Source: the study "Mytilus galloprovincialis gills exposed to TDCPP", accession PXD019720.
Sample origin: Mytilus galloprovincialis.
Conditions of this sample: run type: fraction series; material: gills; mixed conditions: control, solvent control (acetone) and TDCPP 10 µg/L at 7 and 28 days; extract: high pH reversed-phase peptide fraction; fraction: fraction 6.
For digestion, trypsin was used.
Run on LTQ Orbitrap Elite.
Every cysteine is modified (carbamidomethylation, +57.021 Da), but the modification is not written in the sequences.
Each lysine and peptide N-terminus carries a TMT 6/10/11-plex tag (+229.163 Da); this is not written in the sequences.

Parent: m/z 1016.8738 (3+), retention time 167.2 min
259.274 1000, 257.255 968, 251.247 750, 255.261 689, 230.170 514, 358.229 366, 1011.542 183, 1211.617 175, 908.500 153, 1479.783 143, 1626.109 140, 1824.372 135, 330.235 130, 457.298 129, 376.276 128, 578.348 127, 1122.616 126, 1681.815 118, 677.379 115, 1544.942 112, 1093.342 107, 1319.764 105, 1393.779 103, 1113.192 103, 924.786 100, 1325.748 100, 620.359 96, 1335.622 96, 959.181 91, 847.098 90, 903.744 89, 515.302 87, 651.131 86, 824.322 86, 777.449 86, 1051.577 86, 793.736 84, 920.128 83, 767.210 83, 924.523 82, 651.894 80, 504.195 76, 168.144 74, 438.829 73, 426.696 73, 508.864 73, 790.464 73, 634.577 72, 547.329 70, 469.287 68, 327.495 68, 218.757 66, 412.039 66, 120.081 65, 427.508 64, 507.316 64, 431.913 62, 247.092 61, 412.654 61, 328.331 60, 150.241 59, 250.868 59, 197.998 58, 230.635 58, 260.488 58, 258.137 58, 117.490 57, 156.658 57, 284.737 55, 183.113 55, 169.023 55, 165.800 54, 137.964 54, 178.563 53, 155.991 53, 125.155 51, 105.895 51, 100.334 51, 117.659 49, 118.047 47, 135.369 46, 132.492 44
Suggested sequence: QVYGLNFANKEDAESFAQAMK, probability 99%
Mods: only the fixed ones
Molecular formula: C128[13C]12H217N30[15N]3O40S
Cleavages seen: 14 of 20
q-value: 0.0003
Protein: Enabled (MGAL_10B029525, A0A8B6FUH7)
Residues whose order the peaks leave open: N6-F7, N9-D12, A13-E14, A17-Q18
Identified fragments: 120.081 -> imm(F), 230.170 -> intact tag, 330.235 -> a1, 358.229 -> b1, 376.276 -> y1, 457.298 -> b2, 507.316 -> y2, 578.348 -> y3, 620.359 -> b3, 677.379 -> b4, 777.449 -> y5, 790.464 -> b5, 924.523 -> y6, 1011.542 -> y7, 1051.577 -> b7, 1122.616 -> b8, 1211.617 -> y9